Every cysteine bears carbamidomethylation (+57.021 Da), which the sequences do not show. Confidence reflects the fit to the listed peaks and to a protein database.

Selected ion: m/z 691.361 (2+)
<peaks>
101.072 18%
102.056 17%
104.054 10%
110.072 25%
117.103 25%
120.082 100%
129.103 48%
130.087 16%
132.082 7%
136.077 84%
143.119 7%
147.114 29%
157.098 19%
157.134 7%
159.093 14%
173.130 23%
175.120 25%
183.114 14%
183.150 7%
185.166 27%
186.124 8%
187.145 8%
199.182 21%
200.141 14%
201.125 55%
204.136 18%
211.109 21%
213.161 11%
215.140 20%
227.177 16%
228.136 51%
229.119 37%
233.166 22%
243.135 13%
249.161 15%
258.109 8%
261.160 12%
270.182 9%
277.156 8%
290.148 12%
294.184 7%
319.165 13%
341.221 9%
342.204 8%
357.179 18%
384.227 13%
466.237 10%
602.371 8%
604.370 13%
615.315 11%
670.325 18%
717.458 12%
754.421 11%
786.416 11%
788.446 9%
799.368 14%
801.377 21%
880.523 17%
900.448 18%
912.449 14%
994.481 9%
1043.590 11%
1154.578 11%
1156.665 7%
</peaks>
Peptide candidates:
1. VQELLEGFFDGK (90%)
Theoretical neutral mass: 1380.6925 Da | Bond coverage: 9 of 11 | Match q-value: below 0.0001 | Protein match: Endoplasmic reticulum chaperone BIP (KAR2, A0A1D8PG96) | Stretches of unproven order: V1-Q2, G7-F8
Assignments:
101.072: immonium Q
102.056: immonium E
120.082: immonium F
129.103: y1-H2O
130.087: y1-NH3
147.114: y1
186.124: y2-H2O
200.141: a2
204.136: y2
211.109: b2-NH3
228.136: b2
319.165: y3
357.179: b3
466.237: y4
670.325: y6
799.368: y7
912.449: y8
1154.578: y10

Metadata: Organism of origin: Candida albicans. Sample details: material: isolated mitochondria; extract: FASP trypsin digest. For digestion, trypsin was used. The spectra come from LTQ Orbitrap Elite, and fragmentation was by HCD.